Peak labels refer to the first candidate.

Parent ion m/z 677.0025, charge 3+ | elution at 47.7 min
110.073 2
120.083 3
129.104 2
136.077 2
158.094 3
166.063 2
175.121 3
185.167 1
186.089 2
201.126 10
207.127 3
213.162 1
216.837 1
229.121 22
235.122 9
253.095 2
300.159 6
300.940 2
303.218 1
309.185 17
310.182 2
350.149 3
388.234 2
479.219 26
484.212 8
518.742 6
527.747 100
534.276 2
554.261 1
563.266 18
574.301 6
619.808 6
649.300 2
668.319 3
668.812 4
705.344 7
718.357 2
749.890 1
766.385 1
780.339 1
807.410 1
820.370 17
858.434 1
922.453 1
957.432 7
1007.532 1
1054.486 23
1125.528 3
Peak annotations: [(136.077, "immonium Y"), (158.094, "a2"), (175.121, "y1"), (186.089, "b2"), (303.218, "y2"), (749.890, "y13²⁺"), (766.385, "y6"), (807.410, "y14²⁺"), (922.453, "y16²⁺"), (1007.532, "y8")]
Suggested sequence: NAETDGYSALQLGYQDKR - high
Modified residues: none; Calculated mass: 2027.9548 Da; Intensity explained: 5%; Observed mass: 2027.986 Da; Residues whose order the peaks leave open: N1-A2, E3-T4, G6-L10, Q11-L12, G13-D16

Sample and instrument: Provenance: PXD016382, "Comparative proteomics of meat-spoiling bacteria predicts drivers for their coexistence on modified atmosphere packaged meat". Conditions of this sample: material: bacterial cells; medium: meat simulation medium; time: exponential growth phase. Protease: trypsin. The peptide ions were fragmented by HCD; the mass spectrometer was Q Exactive HF-X.